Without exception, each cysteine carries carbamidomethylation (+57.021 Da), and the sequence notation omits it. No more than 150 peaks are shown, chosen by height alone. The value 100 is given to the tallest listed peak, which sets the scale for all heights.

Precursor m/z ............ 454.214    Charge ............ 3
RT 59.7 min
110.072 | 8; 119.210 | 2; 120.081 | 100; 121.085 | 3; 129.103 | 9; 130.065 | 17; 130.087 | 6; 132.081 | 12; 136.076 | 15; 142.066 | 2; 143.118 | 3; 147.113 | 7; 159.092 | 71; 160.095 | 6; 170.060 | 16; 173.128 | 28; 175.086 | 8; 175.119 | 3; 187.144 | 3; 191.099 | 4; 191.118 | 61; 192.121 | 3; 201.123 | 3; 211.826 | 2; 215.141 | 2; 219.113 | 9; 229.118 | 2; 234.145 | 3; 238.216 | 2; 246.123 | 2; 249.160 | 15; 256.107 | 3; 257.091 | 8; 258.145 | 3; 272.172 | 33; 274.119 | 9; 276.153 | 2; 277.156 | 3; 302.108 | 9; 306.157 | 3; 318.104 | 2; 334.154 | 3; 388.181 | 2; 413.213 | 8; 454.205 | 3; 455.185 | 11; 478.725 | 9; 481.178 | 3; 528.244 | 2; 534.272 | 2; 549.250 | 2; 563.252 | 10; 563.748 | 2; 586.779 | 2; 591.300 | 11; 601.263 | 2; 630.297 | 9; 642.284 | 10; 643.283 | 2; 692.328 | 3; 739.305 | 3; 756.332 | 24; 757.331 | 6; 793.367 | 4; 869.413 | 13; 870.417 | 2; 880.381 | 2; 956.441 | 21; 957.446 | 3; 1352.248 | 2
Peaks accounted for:
y1: 147.113
y2: 276.153
y3: 413.213
y4: 528.244
y5: 642.284
y6: 756.332
y7: 869.413
y8: 956.441
y8^2: 478.725
b2: 219.113
y1-H2O: 129.103
y1-NH3: 130.087
y2-H2O: 258.145
y4-NH3^2: 256.107
y6-NH3: 739.305
y9-NH3^2: 563.252
a2: 191.118
int(SI-CO): 173.128
int(SI): 201.123
int(WS-CO): 246.123
int(WS): 274.119
int(FW): 334.154
int(NNDH): 481.178
int(FWSI): 534.272
imm H: 110.072
imm F: 120.081
imm W: 159.092
imm F 13C: 121.085
imm W 13C: 160.095
a2 13C: 192.121
y5 13C: 643.283
y6 13C: 757.331
y7 13C: 870.417
y8 13C: 957.446
Top hit: AFWSINNDHEK, probability 99%
PTMs: none; Calculated monoisotopic mass: 1359.6208 Da; Stretches of unproven order: A1-F2

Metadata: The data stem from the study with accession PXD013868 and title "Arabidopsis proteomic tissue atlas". Source species: Arabidopsis thaliana. Sample conditions: strain: Columbia-0; genotype: wild type. Proteins were proteolysed with trypsin. Instrument: Q Exactive HF; fragmentation: HCD.